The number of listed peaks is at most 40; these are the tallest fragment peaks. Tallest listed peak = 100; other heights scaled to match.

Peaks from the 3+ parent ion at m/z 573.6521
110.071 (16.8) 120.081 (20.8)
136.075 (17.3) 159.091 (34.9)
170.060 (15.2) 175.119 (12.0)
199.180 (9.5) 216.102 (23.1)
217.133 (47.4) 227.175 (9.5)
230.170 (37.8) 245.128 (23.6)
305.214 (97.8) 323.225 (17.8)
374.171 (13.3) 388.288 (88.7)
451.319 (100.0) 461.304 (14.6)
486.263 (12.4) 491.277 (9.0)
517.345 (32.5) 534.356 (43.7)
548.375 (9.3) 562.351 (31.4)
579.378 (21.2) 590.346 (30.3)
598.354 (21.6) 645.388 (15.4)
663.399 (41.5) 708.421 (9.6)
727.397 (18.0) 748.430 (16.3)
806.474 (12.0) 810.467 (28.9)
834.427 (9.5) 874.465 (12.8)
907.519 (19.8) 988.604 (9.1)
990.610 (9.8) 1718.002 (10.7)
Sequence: WEK(+304.21)PFEM(+15.99)K(+304.21)
Reliability: 0.99
Formula: C68[13C]14H125N13[15N]4O20S; Error: -0.8 ppm; Cleavages seen: 5 of 7; From protein: Alpha-1-antiproteinase (SERPINA1, P34955); Organism: Bos taurus; Observed mass: 1717.934 Da; Order not shown by the fragments: W1-K3
Peak annotations: 451.319 = y1 +K(+304.21), 598.354 = y2 +M(+15.99), 727.397 = y3 +E, 874.465 = y4 +F, 486.263 = y5^2 +P, 748.430 = b3 +WEK(+304.21), 534.356 = y2-CH4SO, 663.399 = y3-CH4SO, 810.467 = y4-CH4SO, 907.519 = y5-CH4SO, 374.171 = PFE internal, 806.474 = EK(+304.21)PF internal, 120.081 = imm. F, 159.091 = imm. W, 305.214 = whole tag

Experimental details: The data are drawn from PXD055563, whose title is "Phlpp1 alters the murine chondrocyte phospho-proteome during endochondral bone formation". Organism of origin: Mus musculus. Experimental condition: material: chondrocytes; extract: total protein (unenriched); fraction: 05. Peptides were generated by digestion with trypsin. Recorded on Orbitrap Fusion Lumos.